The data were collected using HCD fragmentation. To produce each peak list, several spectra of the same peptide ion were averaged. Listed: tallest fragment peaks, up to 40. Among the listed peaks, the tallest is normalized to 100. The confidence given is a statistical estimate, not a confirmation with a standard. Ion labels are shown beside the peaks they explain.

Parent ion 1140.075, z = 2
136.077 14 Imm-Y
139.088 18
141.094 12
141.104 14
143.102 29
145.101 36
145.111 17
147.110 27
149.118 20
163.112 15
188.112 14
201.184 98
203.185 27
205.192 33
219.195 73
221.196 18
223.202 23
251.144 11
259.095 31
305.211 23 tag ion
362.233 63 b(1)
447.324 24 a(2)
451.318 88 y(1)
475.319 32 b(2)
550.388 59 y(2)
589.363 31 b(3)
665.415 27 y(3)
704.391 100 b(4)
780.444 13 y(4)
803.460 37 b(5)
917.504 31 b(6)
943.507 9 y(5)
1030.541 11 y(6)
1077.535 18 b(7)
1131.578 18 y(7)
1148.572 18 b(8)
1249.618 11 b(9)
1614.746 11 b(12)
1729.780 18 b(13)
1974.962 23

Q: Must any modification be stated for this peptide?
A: Yes. To be listed: an iTRAQ 8-plex tag on the N-terminus, carbamidomethylation on C7 and an iTRAQ 8-plex tag on K15.

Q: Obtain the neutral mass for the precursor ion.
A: 2278.135 Da, from (m/z − 1.00728) × 2.

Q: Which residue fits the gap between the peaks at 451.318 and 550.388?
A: The residue mass of valine (V) is 99.068, which matches the gap of 99.070.

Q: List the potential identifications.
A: [iTRAQ8plex]-GLNDVNC[Carbamidomethyl]ATSYDDVK[iTRAQ8plex] - 0.99

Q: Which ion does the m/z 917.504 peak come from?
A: Ion: b(6). m/z: 917.504. Corresponds to the first 6 residues (GLNDVN), charge 1+.

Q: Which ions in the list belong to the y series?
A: y1, y2, y3, y4, y5, y6 and y7.

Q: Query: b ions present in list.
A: b1, b2, b3, b4, b5, b6, b7, b8, b9, b12 and b13.